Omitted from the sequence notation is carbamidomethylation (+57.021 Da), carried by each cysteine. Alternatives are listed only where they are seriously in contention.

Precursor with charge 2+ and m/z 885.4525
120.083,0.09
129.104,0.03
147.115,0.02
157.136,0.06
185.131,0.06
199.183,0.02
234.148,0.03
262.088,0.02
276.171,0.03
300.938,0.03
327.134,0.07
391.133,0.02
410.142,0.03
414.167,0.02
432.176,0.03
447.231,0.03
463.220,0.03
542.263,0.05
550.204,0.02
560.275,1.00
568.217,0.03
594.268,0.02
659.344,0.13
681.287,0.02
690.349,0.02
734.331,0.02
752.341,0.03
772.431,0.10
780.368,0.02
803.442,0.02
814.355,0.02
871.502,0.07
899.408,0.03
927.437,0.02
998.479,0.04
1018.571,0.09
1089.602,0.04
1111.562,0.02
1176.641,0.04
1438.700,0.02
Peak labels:
| m/z | ion |
|---|---|
| 147.12 | y1 |
| 234.15 | y2 |
| 463.22 | y5 |
| 560.28 | y6 |
| 659.34 | y7 |
| 772.43 | y8 |
| 871.50 | y9 |
| 1018.57 | y10 |
| 1089.60 | y11 |
| 1176.64 | y12 |
| 1438.70 | y14 |
| 185.13 | b2 |
| 447.23 | b4 |
| 594.27 | b5 |
| 752.34 | b7 |
| 899.41 | b8 |
| 998.48 | b9 |
| 1111.56 | b10 |
| 129.10 | y1-H2O |
| 542.26 | y6-H2O |
| 734.33 | b7-H2O |
| 157.14 | a2 |
| 327.13 | int PGGD |
| 410.14 | int FDM(ox) |
| 414.17 | int PGGDS |
| 120.08 | Imm-F |
Interpretation: ALFDM(ox)SAFVLVPGGDSK [firm]
Molecular formula: C80H124N18O25S
Calculated monoisotopic mass: 1768.8706 Da
Mass error: +11.2 ppm
Bonds covered: 13 of 16
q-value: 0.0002
Species: Carnobacterium maltaromaticum
Precursor neutral mass: 1768.890 Da

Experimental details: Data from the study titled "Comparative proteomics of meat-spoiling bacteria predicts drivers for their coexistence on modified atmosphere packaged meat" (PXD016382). Recorded for this sample: material: bacterial cells; medium: meat simulation medium; time: exponential growth phase. Digestion of the proteins employed trypsin. Spectra from Q Exactive HF-X, fragmentation method HCD.